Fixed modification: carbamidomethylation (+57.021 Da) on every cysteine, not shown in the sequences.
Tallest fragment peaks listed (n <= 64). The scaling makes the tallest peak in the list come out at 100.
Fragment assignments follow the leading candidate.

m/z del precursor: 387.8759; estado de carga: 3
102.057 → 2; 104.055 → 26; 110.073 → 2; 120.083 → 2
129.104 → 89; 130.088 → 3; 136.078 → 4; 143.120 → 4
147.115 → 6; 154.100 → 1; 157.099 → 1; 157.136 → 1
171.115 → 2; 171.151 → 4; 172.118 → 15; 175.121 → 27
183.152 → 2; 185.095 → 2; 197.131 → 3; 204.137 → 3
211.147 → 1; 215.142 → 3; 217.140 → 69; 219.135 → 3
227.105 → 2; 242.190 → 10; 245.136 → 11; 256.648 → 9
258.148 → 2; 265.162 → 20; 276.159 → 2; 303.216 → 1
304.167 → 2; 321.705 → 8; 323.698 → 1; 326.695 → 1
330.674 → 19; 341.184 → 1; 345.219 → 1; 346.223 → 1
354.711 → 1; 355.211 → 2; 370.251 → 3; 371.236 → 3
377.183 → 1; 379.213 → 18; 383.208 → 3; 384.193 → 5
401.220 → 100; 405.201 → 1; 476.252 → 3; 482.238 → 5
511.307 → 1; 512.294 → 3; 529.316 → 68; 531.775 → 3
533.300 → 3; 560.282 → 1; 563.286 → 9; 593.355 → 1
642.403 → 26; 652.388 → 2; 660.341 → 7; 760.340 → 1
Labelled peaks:
147.115  y(1)
204.137  y(2)
482.238  y(8)^2
531.775  y(9)^2
130.088  y(1)-17
171.151  a(2)
104.055  M immonium
Proposed sequence: VVDEMRVEGK, 90%
Mods: none
Theoretical neutral mass: 1160.5860 Da
Cleavages seen: 4 of 9
Protein match: GNAT family N-acetyltransferase (RAK27_02420, A0AAW9K2H6)
Protein positions: 57-66
Taxon: Carnobacterium maltaromaticum

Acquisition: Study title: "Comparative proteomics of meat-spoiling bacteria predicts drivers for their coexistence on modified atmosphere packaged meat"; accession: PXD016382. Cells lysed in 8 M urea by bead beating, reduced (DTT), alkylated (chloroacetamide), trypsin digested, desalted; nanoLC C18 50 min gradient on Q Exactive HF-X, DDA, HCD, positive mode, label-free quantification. The sample: material: bacterial cells; medium: meat simulation medium; time: exponential growth phase. The digestion used trypsin. The instrument was Q Exactive HF-X, and the fragmentation method was HCD.